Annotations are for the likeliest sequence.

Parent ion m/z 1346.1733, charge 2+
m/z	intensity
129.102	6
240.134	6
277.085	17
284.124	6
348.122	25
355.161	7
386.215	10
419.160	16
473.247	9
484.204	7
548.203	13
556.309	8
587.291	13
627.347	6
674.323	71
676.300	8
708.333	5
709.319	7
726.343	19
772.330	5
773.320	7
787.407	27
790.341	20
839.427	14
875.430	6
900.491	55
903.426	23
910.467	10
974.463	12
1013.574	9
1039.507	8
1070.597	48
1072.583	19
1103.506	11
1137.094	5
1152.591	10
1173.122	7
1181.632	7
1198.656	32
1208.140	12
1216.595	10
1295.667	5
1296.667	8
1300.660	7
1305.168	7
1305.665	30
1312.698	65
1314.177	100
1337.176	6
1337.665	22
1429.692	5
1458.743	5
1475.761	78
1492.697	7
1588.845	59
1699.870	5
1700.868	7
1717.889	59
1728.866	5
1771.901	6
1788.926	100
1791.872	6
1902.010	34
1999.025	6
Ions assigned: y4 = 386.22, y5 +S = 473.25, y6 +N = 587.29, y7 +S = 674.32, y8 +I = 787.41, y9 +L = 900.49, y10 +I = 1013.57, y11 +G = 1070.60, y12 +Q = 1198.66, y13 +N = 1312.70, y14 +Y = 1475.76, y15 +L = 1588.85, y16 +E = 1717.89, y17 +A = 1788.93, y18 +I = 1902.01, y20++ +KN = 1072.58, y21++ +E = 1137.09, y23++ +AA = 1208.14, b2 +M(+15.99)E = 277.09, b3 +A = 348.12, b4 +A = 419.16, b5 +E = 548.20, b6 +K = 676.30, b7 +N = 790.34, b8 +I = 903.43, b9 +A = 974.46, b10 +E = 1103.51, b11 +L = 1216.60, b16 = 1791.87, y12-NH3 = 1181.63, y13-NH3 = 1295.67, y14-NH3 = 1458.74, y16-H2O = 1699.87, y16-NH3 = 1700.87, y17-NH3 = 1771.90, y19-NH3 = 1999.03, b3-CH4SO = 284.12, b4-CH4SO = 355.16, b5-CH4SO = 484.20, b7-CH4SO = 726.34, b7-H2O = 772.33, b7-NH3 = 773.32, b8-CH4SO = 839.43, b9-CH4SO = 910.47, b10-CH4SO = 1039.51, b11-CH4SO = 1152.59, b13-CH4SO = 1429.69, a8 = 875.43, precursor-CH4SO++ = 1314.18, precursor-H2O++ = 1337.18, precursor-NH3++ = 1337.67
Candidate peptides:
  M(+15.99)EAAEKNIAELYNQGILISNSGGPR (almost certain, 99%)
Theoretical neutral mass: 2690.3334 Da
Precursor neutral mass: 2690.332 Da
Order not shown by the fragments: M1-E2, G22-R25

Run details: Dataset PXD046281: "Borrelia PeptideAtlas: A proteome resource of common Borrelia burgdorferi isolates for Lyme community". Sample from Borreliella burgdorferi. Sample conditions: run type: fraction series; strain: B31-5A4; extract: total proteome, high pH reversed-phase fractionation; fraction: fraction 6.